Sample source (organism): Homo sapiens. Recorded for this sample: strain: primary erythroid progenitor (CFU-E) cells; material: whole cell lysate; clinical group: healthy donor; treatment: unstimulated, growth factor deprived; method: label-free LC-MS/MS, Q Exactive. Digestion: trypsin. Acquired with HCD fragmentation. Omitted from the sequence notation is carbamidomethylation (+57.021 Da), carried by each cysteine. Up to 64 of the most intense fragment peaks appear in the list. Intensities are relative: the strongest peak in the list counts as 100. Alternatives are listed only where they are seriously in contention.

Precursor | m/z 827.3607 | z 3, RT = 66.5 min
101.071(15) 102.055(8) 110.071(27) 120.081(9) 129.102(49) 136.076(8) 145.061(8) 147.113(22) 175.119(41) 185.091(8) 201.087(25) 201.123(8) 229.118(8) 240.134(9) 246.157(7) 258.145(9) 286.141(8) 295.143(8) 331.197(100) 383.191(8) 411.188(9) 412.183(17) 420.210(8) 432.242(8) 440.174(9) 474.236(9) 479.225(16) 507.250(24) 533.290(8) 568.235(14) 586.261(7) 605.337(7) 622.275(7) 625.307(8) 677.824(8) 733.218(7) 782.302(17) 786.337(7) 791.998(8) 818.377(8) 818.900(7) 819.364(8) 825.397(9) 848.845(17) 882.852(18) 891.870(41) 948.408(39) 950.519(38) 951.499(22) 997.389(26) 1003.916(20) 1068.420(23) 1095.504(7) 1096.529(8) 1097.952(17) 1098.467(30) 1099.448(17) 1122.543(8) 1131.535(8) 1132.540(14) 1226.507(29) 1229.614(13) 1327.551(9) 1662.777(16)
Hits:
- N(deam)GLGNQLSSGSHTSAASQCDSASSR (highly likely)
- NGLGN(deam)QLSSGSHTSAASQCDSASSR (less likely)
Too few site-determining ions to place the modification firmly.
Mods: deamidation on N1; Matched intensity: 39%; Bonds covered: 11 of 24; Species: Homo sapiens; Precursor neutral mass: 2479.060 Da; Order not fixed by the main ion series: N1-L3, G4-Q6, S8-H12, S14-A15, S17-Q18, S21-S24
Fragment assignments for the first candidate: 101.071 -> imm(Q) | 110.071 -> imm(H) | 145.061 -> a2 | 175.119 -> y1 | 258.145 -> a3 | 286.141 -> b3 | 440.174 -> b5-NH3 | 507.250 -> y5 | 568.235 -> b6-NH3 | 622.275 -> y6 | 782.302 -> y7 | 882.852 -> y18-H2O++ | 891.870 -> y18++ | 948.408 -> y19++ | 997.389 -> y9 | 1003.916 -> y20-NH3++ | 1068.420 -> y10 | 1097.952 -> y22++ | 1226.507 -> y12 | 1327.551 -> y13